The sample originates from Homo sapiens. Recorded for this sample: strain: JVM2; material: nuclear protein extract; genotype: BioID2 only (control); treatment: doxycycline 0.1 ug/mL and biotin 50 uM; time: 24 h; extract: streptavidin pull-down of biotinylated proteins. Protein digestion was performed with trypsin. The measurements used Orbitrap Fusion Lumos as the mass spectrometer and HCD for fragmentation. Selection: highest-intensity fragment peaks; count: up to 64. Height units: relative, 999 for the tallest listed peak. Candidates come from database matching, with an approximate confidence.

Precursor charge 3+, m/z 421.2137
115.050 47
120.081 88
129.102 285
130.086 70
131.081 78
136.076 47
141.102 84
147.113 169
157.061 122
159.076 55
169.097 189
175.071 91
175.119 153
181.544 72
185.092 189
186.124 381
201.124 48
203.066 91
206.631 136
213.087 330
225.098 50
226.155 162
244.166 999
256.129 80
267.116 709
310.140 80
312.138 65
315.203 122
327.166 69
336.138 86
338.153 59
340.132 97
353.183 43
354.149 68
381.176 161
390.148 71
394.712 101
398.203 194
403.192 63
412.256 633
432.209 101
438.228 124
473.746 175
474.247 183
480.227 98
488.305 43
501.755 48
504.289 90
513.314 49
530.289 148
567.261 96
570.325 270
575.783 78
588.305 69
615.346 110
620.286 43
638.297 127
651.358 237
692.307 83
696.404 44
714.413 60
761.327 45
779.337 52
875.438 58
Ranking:
* SDIASHFSNKR (0.90)
Calculated monoisotopic mass: 1260.6211 Da
Share of listed intensity explained: 16%
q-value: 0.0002
Protein match: Activity-dependent neuroprotector homeobox protein (ADNP, Q9H2P0)
Protein positions: 798-808
Neutral mass: 1260.619 Da
Residues the ladder does not order: S1-D2, S8-K10
Assigned peaks: 120.081 [imm F], 175.071 [a2], 175.119 [y1], 203.066 [b2], 394.712 [y6^2+], 438.228 [y7^2+], 473.746 [y8^2+], 474.247 [y8^2+ isotope], 504.289 [y4], 530.289 [y9^2+], 651.358 [y5]